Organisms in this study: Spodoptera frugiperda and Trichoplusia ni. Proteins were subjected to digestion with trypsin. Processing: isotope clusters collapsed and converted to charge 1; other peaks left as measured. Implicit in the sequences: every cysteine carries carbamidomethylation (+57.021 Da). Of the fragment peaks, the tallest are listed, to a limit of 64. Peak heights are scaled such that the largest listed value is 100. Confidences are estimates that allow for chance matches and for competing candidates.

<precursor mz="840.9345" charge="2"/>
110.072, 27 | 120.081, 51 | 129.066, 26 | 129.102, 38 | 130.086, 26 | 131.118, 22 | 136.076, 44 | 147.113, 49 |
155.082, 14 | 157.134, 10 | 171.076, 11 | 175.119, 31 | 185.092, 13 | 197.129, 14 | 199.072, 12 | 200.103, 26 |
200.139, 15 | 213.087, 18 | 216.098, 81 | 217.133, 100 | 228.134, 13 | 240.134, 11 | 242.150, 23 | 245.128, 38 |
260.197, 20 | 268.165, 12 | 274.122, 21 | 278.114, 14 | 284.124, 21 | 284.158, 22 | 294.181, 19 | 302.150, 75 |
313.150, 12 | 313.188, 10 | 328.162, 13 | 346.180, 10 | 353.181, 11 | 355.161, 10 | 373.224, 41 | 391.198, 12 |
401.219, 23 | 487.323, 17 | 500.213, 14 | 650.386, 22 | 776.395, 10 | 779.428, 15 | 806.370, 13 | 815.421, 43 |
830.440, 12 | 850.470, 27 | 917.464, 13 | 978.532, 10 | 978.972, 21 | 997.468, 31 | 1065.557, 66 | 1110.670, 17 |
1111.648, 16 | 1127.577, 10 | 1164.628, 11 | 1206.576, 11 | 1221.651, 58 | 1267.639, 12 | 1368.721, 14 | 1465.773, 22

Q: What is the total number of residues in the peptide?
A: Its length is 15 residues.

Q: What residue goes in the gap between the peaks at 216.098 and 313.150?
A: Taking the difference yields 97.052, in agreement with proline (P), residue mass 97.053.

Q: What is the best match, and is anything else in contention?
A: TNPFGVSQAEYNLIK (high, 99%)

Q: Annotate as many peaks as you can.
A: [(120.081, "imm. F"), (129.102, "y1-H2O"), (130.086, "y1-NH3"), (136.076, "imm. Y"), (147.113, "y1"), (199.072, "b2-NH3"), (216.098, "b2"), (260.197, "y2"), (302.150, "PFG internal"), (313.150, "b3"), (391.198, "YNL internal"), (401.219, "PFGV internal"), (487.323, "y4"), (500.213, "b5-NH3"), (650.386, "y5"), (779.428, "y6"), (850.470, "y7"), (978.532, "y8"), (1065.557, "y9"), (1164.628, "y10"), (1221.651, "y11"), (1368.721, "y12"), (1465.773, "y13")]

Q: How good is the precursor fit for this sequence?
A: By calculation the m/z is 840.9332, which means an error of +1.5 ppm.